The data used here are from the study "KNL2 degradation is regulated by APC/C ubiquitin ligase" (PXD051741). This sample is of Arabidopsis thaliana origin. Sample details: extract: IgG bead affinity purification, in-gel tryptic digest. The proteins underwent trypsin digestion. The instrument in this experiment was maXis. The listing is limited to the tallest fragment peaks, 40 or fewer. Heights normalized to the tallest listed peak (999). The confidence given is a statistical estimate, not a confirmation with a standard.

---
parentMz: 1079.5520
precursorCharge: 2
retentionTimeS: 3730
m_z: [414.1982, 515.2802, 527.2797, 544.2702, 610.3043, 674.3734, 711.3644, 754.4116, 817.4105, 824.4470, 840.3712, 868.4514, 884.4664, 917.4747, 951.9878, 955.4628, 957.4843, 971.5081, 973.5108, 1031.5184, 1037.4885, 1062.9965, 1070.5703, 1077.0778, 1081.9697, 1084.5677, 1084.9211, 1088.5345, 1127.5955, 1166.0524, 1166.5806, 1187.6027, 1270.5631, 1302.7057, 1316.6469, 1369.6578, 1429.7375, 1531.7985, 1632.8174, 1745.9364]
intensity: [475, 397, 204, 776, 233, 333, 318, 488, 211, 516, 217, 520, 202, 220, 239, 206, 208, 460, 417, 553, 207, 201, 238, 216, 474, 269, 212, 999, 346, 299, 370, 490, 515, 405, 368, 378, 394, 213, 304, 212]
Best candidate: DNAIITTLEVGYNPIGPDGAK [99%]
Mods: none; Elemental formula: C95H152N24O33; Monoisotopic mass: 2157.0954 Da; Bonds covered: 10 of 20; Order not fixed by the main ion series: D1-I4, P14-I15, G16-K21
Identified fragments: 544.2702 (y6), 754.4116 (y8), 868.4514 (y9), 1031.5184 (y10), 1088.5345 (y11), 1187.6027 (y12), 1316.6469 (y13), 1429.7375 (y14), 414.1982 (b4), 527.2797 (b5), 971.5081 (b9), 1070.5703 (b10), 1127.5955 (b11), 711.3644 (b7-H2O), 824.4470 (b8-H2O)